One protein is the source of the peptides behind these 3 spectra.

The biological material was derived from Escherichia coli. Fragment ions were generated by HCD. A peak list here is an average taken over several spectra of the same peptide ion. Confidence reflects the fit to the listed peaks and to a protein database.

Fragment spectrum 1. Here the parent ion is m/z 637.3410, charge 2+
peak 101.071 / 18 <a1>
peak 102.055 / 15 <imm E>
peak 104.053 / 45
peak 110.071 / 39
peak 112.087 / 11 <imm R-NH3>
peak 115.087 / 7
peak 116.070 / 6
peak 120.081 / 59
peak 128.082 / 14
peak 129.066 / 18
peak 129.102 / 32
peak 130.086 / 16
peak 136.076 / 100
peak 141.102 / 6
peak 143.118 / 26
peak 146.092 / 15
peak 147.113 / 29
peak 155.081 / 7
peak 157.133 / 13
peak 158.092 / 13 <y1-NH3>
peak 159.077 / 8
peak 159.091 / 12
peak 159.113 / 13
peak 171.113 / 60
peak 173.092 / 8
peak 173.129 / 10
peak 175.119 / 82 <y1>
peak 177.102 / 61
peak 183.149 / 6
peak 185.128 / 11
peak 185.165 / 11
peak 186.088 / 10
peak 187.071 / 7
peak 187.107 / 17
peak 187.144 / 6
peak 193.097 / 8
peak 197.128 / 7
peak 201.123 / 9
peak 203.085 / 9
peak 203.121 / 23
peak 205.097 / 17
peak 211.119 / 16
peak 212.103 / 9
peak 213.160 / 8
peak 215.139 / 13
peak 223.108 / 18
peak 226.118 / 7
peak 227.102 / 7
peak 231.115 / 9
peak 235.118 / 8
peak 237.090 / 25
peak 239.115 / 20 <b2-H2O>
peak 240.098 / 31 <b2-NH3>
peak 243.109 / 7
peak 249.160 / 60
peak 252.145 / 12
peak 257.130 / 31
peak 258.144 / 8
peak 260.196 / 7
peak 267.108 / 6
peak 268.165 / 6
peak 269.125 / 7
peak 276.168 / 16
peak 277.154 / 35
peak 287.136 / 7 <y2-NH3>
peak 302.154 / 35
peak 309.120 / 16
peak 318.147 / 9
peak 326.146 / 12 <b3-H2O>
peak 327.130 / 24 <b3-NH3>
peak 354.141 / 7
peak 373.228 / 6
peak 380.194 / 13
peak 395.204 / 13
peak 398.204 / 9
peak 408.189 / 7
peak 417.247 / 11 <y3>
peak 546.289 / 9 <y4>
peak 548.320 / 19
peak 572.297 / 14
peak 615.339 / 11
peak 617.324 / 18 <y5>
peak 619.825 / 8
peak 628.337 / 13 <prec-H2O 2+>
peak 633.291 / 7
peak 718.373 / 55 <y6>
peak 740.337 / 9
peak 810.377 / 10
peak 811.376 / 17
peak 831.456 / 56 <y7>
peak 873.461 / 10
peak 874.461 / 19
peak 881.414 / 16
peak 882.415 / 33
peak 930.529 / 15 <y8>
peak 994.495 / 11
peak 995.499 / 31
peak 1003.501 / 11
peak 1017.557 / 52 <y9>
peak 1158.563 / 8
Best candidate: QQSVITAEIER
Estimated confidence: 0.99

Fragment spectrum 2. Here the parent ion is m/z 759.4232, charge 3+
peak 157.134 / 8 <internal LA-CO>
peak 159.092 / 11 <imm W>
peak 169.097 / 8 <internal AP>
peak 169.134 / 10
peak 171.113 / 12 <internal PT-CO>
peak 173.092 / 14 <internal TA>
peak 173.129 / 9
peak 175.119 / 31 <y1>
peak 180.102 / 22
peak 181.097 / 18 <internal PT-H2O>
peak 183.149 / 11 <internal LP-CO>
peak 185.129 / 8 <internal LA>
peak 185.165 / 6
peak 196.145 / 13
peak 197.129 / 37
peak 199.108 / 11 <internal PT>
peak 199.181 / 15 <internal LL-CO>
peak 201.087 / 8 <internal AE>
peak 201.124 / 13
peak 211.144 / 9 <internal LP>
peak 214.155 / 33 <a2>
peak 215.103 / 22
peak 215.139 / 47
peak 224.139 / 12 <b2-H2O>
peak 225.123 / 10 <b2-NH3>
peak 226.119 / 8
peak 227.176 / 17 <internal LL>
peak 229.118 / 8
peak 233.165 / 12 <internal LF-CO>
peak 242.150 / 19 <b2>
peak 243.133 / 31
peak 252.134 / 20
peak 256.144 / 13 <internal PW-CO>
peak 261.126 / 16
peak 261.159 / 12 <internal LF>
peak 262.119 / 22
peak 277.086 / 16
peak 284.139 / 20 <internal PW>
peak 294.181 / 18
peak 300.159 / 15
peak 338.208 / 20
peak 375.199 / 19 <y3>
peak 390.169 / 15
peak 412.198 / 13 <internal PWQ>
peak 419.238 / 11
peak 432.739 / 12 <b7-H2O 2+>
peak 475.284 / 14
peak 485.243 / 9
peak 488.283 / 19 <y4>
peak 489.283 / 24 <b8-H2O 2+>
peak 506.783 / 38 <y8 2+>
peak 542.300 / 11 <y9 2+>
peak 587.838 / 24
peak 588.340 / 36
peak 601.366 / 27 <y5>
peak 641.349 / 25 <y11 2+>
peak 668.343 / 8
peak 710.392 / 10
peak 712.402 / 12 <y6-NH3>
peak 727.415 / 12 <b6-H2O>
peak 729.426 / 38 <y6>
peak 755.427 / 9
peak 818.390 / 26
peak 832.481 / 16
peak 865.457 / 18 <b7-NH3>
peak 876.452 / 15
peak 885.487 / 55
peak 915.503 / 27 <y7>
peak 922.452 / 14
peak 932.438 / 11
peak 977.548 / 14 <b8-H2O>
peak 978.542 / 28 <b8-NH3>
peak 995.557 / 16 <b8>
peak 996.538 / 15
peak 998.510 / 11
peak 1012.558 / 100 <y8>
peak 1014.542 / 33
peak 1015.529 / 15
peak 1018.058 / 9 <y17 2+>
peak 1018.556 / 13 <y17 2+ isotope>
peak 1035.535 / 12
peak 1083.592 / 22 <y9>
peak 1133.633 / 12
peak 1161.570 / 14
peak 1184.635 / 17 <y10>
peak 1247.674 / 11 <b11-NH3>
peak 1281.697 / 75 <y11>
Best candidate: QLFDKLHLPTAPWQLLAER
Estimated confidence: 0.99

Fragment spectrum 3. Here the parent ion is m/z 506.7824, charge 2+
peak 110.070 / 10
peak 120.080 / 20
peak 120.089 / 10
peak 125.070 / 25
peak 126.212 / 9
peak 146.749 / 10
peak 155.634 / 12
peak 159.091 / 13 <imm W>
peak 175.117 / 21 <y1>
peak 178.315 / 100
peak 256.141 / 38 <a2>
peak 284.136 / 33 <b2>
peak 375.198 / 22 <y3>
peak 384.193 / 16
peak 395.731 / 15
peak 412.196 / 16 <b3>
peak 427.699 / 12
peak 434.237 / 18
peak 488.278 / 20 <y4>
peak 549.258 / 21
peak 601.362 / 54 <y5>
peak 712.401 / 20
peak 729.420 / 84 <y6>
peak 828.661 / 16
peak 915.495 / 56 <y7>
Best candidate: PWQLLAER
Estimated confidence: 0.99

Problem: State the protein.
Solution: N5-carboxyaminoimidazole ribonucleotide synthase (purK, P09029).

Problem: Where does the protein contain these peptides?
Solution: QQSVITAEIER (42-52), QLFDKLHLPTAPWQLLAER (85-103), PWQLLAER (96-103).

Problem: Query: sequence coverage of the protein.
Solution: 30 of 355 amino acid residues (8%).